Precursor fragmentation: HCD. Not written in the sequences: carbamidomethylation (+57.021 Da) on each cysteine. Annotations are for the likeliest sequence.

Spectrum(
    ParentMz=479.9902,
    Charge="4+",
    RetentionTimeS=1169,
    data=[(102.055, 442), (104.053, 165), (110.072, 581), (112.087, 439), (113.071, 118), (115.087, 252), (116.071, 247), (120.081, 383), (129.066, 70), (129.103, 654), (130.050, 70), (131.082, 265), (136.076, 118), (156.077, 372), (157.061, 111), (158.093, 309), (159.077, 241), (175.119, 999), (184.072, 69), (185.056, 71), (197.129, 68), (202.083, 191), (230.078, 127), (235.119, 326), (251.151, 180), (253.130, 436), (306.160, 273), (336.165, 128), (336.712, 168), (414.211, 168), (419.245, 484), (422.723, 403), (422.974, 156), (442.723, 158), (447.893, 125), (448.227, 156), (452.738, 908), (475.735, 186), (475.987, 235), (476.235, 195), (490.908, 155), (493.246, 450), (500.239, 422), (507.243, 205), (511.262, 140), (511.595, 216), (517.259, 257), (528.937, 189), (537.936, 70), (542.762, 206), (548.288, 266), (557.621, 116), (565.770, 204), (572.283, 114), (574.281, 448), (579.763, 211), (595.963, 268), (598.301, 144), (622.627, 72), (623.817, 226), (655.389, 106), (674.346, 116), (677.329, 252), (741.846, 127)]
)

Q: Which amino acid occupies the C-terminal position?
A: That is arginine (R).

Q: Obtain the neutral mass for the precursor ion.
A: The calculation (m/z − 1.00728) × 4 returns 1915.932 Da.

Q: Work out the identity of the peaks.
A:
y1 +R 175.119
y2 +M 306.160
y3 +L 419.245
y4 +E 548.288
y5 +E 677.329
y7++ +AR 452.738
y8++ +E 517.259
y9++ +N 574.281
y10++ +V 623.817
y12+++ +ER 511.262
y13++++ +R 422.723
b2 +ND 230.078
b5++ +RER 336.165
b7++ +VN 442.723
b8++ +E 507.243
b9++ +A 542.762
b10+++ +R 414.211
b12+++ +EE 500.239
b13+++ +L 537.936
y1-NH3 158.093
y9-NH3++ 565.770
a2 202.083
precursor-NH3++++ 475.735
E immonium 102.055
M immonium 104.053
R-NH3 immonium 112.087
y13++++ iso1 422.974
precursor-NH3++++ iso1 475.987
precursor-NH3++++ iso2 476.235
y12+++ iso1 511.595

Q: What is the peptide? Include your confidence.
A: NDRERVNEAREELMR
Conf.: 0.99
Other possibilities: none